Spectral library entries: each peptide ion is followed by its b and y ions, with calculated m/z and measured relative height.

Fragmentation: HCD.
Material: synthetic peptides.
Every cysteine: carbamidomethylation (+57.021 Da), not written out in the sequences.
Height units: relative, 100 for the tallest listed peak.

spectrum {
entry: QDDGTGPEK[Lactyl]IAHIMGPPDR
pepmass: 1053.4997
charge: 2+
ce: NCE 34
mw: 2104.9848
m/z  RA  assignment
175.12  100  y1
244.09  13  b2
387.20  11  y3
484.25  58  y4
541.27  80  y5
672.31  83  y6
766.90  13  y13 2+
785.40  41  y7
922.46  80  y8
993.49  95  y9
1106.58  44  y10
1306.69  18  y11
}

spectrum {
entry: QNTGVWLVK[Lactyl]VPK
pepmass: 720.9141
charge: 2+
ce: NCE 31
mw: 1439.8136
m/z  RA  assignment
147.11  100  y1
243.11  23  b2
244.17  98  y2
343.23  26  y3
543.35  14  y4
642.42  24  y5
686.33  5  b6
755.50  31  y6
941.58  59  y7
1040.65  2  y8
1097.67  8  y9
1294.72  1  b11
1312.76  9  y11
}

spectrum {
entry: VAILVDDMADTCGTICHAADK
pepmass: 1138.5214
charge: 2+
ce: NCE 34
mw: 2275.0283
m/z  RA  assignment
147.11  9  y1
171.11  42  b2
262.14  4  y2
284.20  100  b3
333.18  10  y3
397.28  32  b4
404.21  15  y4
541.27  27  y5
701.30  33  y6
726.40  8  b7
814.39  10  y7
972.44  18  b18 2+
972.46  18  y9
1132.49  10  y10
1233.54  23  y11
1348.56  19  y12
1419.60  25  y13
1550.64  12  y14
1780.69  13  y16
1879.76  9  y17
1992.85  7  y18
}

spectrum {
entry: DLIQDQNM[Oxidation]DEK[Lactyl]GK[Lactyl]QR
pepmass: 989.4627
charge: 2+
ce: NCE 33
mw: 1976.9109
m/z  RA  assignment
175.12  39  y1
229.12  76  b2
303.18  44  y2
342.20  25  b3
470.26  3  b4
503.29  19  y3
560.32  100  y4
576.27  3  y8 2+
585.29  3  b5
633.29  4  y9 2+
760.43  61  y5
889.47  38  y6
1004.50  36  y7
1151.54  17  y8
1265.58  28  y9
1393.64  15  y10
1508.66  36  y11
1636.72  8  y12
}

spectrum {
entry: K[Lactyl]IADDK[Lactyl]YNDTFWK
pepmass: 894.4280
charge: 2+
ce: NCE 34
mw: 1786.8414
m/z  RA  assignment
147.11  31  y1
314.21  68  b2
333.19  67  y2
385.24  31  b3
480.26  31  y3
500.27  13  b4
581.31  51  y4
615.30  14  b5
696.34  28  y5
810.38  47  y6
821.38  3  b12 2+
973.44  45  y7
1173.56  31  y8
1288.58  28  y9
1403.61  35  y10
1474.65  100  y11
1587.73  8  y12
}

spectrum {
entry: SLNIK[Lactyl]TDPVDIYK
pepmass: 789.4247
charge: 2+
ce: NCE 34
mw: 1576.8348
m/z  RA  assignment
147.11  22  y1
201.12  49  b2
310.18  27  y2
315.17  70  b3
423.26  16  y3
428.25  22  b4
538.29  22  y4
575.80  6  y9 2+
734.41  100  y6
849.44  26  y7
950.48  73  y8
1263.68  19  y10
1377.73  9  y11
}

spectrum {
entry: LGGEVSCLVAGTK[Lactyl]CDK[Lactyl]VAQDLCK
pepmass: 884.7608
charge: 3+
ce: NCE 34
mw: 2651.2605
m/z  RA  assignment
147.11  59  y1
171.11  21  b2
228.13  28  b3
357.18  43  b4
367.68  10  y6 2+
456.25  24  b5
543.28  9  b6
703.31  42  b7
810.37  18  b15 2+
833.42  18  y7
1043.52  26  b11
1173.57  100  b21 2+
}

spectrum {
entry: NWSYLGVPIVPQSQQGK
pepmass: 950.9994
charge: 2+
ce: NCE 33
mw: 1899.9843
m/z  RA  assignment
147.11  3  y1
204.13  2  y2
301.13  21  b2
332.19  3  y3
388.16  7  b3
460.25  2  y4
547.28  12  y5
664.31  4  b5
721.33  8  b6
772.39  100  y7
820.40  4  b7
871.46  13  y8
984.55  2  y9
1081.60  80  y10
1180.67  4  y11
1237.69  14  y12
1350.77  4  y13
1600.87  2  y15
}

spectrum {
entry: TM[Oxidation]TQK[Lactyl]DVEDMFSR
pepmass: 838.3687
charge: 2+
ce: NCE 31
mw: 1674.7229
m/z  RA  assignment
175.12  100  y1
249.09  76  b2
262.15  50  y2
350.14  19  b3
478.20  12  b4
540.26  97  y4
655.29  39  y5
678.31  6  b5
714.33  4  y11 2+
784.33  70  y6
793.34  3  b6
883.40  47  y7
892.41  1  b7
998.42  88  y8
1136.48  1  b9
1198.54  88  y9
1326.60  27  y10
1414.59  1  b11
1427.65  78  y11
}

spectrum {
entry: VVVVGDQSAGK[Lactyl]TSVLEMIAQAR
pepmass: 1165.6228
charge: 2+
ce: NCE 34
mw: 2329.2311
m/z  RA  assignment
175.12  22  y1
199.14  100  b2
246.16  12  y2
298.21  75  b3
374.21  15  y3
397.28  5  b4
445.25  49  y4
454.30  3  b5
558.34  22  y5
569.33  7  b6
689.38  34  y6
697.39  3  b7
784.42  3  b8
818.42  30  y7
855.46  3  b9
912.48  2  b10
931.50  49  y8
1030.57  15  y9
1112.59  3  b11
1117.60  49  y10
1218.65  85  y11
1418.77  19  y12
1475.79  88  y13
1546.83  39  y14
1633.86  39  y15
1761.92  11  y16
1876.94  5  y17
1933.96  24  y18
}

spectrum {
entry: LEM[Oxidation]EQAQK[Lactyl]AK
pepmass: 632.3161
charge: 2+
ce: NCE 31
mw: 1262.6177
m/z  RA  assignment
147.11  75  y1
218.15  54  y2
243.13  31  b2
373.21  5  y6 2+
390.17  32  b3
418.27  52  y3
511.25  32  y8 2+
519.21  6  b4
546.32  73  y4
617.36  100  y5
647.27  10  b5
745.42  43  y6
846.37  4  b7
874.46  88  y7
1021.50  43  y8
1117.52  10  b9
1150.54  14  y9
}

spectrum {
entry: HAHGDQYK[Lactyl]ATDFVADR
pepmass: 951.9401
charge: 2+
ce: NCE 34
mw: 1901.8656
m/z  RA  assignment
175.12  78  y1
209.10  100  b2
290.15  7  y2
346.16  14  b3
361.18  16  y3
460.25  9  y4
518.21  25  b5
540.75  4  b9 2+
607.32  95  y5
646.27  11  b6
722.35  12  y6
809.33  9  b7
823.39  20  y7
847.89  83  y14 2+
883.41  14  y15 2+
894.43  53  y8
1009.45  10  b8
1080.49  6  b9
1094.55  46  y9
1257.61  32  y10
1296.56  16  b11
1385.67  34  y11
1500.70  27  y12
1557.72  83  y13
1694.78  29  y14
1765.81  4  y15
}

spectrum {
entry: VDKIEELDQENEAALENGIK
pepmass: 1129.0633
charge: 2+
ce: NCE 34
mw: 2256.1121
m/z  RA  assignment
147.11  23  y1
215.10  12  b2
260.20  12  y2
317.22  36  y3
343.20  47  b3
431.26  82  y4
456.28  100  b4
560.30  70  y5
585.32  41  b5
673.39  54  y6
714.37  38  b6
744.43  60  y7
815.46  53  y8
827.45  29  b7
942.48  33  b8
944.50  18  y9
1058.55  45  y10
1070.54  11  b9
1187.59  40  y11
1313.62  10  b11
1315.65  36  y12
1430.68  75  y13
1513.70  10  b13
1543.76  31  y14
1584.74  8  b14
1672.80  30  y15
1801.84  18  y16
}

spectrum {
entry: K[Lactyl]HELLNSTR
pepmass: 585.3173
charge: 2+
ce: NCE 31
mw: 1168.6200
m/z  RA  assignment
175.12  15  y1
276.17  3  y2
338.18  100  b2
363.20  7  y3
416.73  1  y7 2+
467.22  27  b3
477.24  16  y4
485.26  72  y8 2+
580.31  8  b4
590.33  21  y5
693.39  4  b5
703.41  41  y6
807.44  2  b6
832.45  95  y7
894.47  1  b7
969.51  10  y8
}